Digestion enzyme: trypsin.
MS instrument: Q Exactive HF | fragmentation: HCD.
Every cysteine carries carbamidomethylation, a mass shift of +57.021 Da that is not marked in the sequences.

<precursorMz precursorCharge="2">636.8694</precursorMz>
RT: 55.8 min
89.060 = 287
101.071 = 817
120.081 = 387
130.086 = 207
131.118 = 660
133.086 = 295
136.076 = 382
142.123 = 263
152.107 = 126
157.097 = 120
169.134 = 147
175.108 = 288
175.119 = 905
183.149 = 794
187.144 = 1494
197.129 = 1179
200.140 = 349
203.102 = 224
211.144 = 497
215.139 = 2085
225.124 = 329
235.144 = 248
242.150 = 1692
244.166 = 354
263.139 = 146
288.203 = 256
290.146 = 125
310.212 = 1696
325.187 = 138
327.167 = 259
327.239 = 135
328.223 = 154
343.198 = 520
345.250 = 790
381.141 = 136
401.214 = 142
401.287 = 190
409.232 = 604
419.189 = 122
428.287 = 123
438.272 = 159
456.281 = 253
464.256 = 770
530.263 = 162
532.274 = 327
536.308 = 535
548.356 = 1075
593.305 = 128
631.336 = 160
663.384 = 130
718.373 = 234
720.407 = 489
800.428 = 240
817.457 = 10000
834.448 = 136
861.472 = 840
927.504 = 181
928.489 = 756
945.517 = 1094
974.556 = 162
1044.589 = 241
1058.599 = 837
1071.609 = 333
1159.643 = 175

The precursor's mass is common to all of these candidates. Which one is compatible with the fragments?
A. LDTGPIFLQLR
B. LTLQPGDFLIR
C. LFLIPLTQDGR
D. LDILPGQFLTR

B, peptide LTLQPGDFLIR.

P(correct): 99%
Fragment assignments:
175.119 y1
288.203 y2
401.287 y3
548.356 y4
663.384 y5
720.407 y6
817.457 y7
409.232 y7^2+
945.517 y8
1058.599 y9
1159.643 y10
215.139 b2
328.223 b3
456.281 b4
800.428 y7-NH3
927.504 y8-H2O
928.489 y8-NH3
464.256 y8-H2O^2+
197.129 b2-H2O
310.212 b3-H2O
438.272 b4-H2O
536.308 b5-NH3
187.144 a2
428.287 a4
242.150 internal LQ
325.187 internal TLQ-H2O
343.198 internal TLQ
530.263 internal PGDFL
101.071 Q immonium
120.081 F immonium